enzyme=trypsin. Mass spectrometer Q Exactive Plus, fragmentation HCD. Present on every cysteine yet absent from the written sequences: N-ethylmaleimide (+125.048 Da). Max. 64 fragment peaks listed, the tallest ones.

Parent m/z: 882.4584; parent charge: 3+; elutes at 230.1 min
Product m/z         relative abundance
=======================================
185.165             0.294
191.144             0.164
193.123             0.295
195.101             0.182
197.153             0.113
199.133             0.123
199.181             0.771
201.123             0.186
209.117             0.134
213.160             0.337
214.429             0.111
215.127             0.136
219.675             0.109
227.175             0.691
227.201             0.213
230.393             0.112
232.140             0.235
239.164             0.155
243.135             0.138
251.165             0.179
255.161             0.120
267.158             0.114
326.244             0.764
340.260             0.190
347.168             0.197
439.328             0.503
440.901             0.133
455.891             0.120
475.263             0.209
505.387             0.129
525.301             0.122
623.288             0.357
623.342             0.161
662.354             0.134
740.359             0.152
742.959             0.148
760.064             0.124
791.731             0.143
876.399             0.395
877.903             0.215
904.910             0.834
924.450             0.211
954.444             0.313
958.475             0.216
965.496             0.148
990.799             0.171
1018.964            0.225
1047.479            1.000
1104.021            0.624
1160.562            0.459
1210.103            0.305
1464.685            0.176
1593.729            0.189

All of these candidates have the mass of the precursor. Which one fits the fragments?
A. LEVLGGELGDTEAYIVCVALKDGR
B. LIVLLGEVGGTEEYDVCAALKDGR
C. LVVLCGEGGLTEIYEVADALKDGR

B, which is LIVLLGEVGGTEEYDVCAALKDGR.

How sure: 99%
Identified fragments: 185.17 (int IV-CO); 199.18 (a2+); 213.16 (int IV); 227.18 (b2+); 232.14 (y2+); 326.24 (b3+); 347.17 (y3+); 439.33 (b4+); 475.26 (y4+); 876.40 (y15++); 904.91 (y16++); 954.44 (y17++); 958.48 (y8+); 1018.96 (y18++); 1047.48 (y19++); 1104.02 (y20++); 1160.56 (y21++); 1210.10 (y22++); 1464.69 (y12+); 1593.73 (y13+)